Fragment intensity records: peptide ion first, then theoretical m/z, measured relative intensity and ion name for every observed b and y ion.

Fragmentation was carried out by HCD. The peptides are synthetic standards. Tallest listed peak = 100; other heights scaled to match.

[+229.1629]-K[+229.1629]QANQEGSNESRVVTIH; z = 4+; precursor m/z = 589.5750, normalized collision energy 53
156.077 100 y(1)
269.161 3 y(2)
294.218 8 b(1)++
358.247 13 b(2)++
370.208 1 y(3)
393.766 7 b(3)++
450.787 15 b(4)++
514.816 6 b(5)++
579.338 5 b(6)++
587.428 4 b(1)
596.652 1 b(12)+++
607.848 4 b(7)++
651.364 2 b(8)++
708.386 2 b(9)++
715.487 2 b(2)
772.907 1 b(10)++
816.423 1 b(11)++
900.567 2 b(4)

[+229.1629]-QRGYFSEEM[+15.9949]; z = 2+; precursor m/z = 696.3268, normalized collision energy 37
166.053 33 y(1)
295.096 3 y(2)
358.229 9 b(1)
367.711 9 b(4)++
441.245 14 b(5)++
484.761 25 b(6)++
514.330 7 b(2)
549.282 100 b(7)++
571.351 3 b(3)
613.804 77 b(8)++
734.415 9 b(4)
881.483 12 b(5)
968.515 11 b(6)
1097.558 28 b(7)
1226.600 8 b(8)

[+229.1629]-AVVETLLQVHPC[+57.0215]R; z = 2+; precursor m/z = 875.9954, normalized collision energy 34
175.119 49 y(1)
301.207 87 b(1)
400.276 100 b(2)
432.202 67 y(3)
499.344 58 b(3)
569.261 19 y(4)
628.387 41 b(4)
668.330 15 y(5)
729.434 41 b(5)
796.388 25 y(6)
842.518 39 b(6)
909.472 26 y(7)
955.603 21 b(7)
1022.556 17 y(8)
1083.661 21 b(8)
1123.604 17 y(9)
1182.729 23 b(9)
1252.647 27 y(10)
1351.715 29 y(11)
1450.783 16 y(12)

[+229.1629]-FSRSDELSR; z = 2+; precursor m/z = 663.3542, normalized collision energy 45
175.119 100 y(1)
262.151 11 y(2)
375.235 18 y(3)
377.239 21 b(1)
411.719 30 b(5)++
464.271 12 b(2)
476.240 13 b(6)++
504.278 38 y(4)
619.305 8 y(5)
706.337 12 y(6)
822.431 23 b(5)
951.473 7 b(6)

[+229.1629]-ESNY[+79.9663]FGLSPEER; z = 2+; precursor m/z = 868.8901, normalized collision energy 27
175.119 62 y(1)
304.162 93 y(2)
359.213 70 b(1)
446.245 17 b(2)
530.257 100 y(4)
617.289 55 y(5)
730.373 18 y(6)
787.394 20 y(7)
803.317 23 b(4)
934.463 20 y(8)
950.386 17 b(5)
1007.407 25 b(6)
1120.491 50 b(7)
1207.523 37 b(8)
1291.535 16 y(10)
1378.568 33 y(11)
1433.619 32 b(10)
1562.661 29 b(11)

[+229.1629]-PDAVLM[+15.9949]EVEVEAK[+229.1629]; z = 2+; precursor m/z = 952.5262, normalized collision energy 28
376.276 45 y(1)
442.250 100 b(2)
447.313 49 y(2)
513.287 27 b(3)
576.355 32 y(3)
612.355 48 b(4)
675.424 22 y(4)
725.440 34 b(5)
804.466 19 y(5)
872.475 13 b(6)
903.535 19 y(6)
1001.518 12 b(7)
1032.578 11 y(7)
1100.586 10 b(8)
1179.613 8 y(8)
1229.629 15 b(9)
1292.697 10 y(9)
1328.697 7 b(10)
1457.740 10 b(11)
1462.802 15 y(11)
1528.777 5 b(12)

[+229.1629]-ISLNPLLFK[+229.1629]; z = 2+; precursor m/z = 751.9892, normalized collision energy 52
343.254 78 b(1)
376.276 32 y(1)
430.286 100 b(2)
523.344 26 y(2)
543.370 26 b(3)
636.428 10 y(3)
657.413 48 b(4)
749.512 2 y(4)
754.466 6 b(5)
846.565 5 y(5)
867.550 2 b(6)

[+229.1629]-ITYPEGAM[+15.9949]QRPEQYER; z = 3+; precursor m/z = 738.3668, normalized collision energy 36
175.119 100 y(1)
304.162 6 y(2)
343.254 49 b(1)
411.193 10 y(6)++
444.302 45 b(2)
467.225 9 y(3)
489.244 4 y(7)++
553.273 22 y(8)++
595.283 32 y(4)
607.365 85 b(3)
690.820 13 y(11)++
696.861 5 b(10)++
704.418 4 b(4)
755.341 2 y(12)++
803.868 9 y(13)++
809.908 7 b(12)++
821.379 99 y(6)
833.461 38 b(5)
873.938 10 b(13)++
885.399 6 y(14)++
890.482 24 b(6)
935.923 13 y(15)++
955.469 9 b(14)++
961.519 38 b(7)
1019.991 13 b(15)++
1108.555 4 b(8)

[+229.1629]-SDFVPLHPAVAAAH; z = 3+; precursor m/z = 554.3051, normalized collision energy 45
156.077 89 y(1)
227.114 22 y(2)
298.151 11 y(3)
317.202 5 b(1)
318.677 1 y(7)++
369.188 9 y(4)
387.206 2 y(8)++
432.229 100 b(2)
468.257 5 y(5)
513.284 3 b(7)++
539.294 4 y(6)
561.811 2 b(8)++
579.298 94 b(3)
597.329 2 b(9)++
636.346 6 y(7)
678.366 78 b(4)
775.419 14 b(5)
888.503 20 b(6)
1025.562 1 b(7)

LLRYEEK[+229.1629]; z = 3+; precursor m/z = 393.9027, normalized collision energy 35
192.142 2 b(3)++
227.175 2 b(2)
253.163 27 y(2)++
376.276 48 y(1)
383.277 9 b(3)
477.266 37 y(5)++
505.318 27 y(2)
533.808 100 y(6)++
546.340 2 b(4)
634.361 11 y(3)
675.382 5 b(5)
797.424 23 y(4)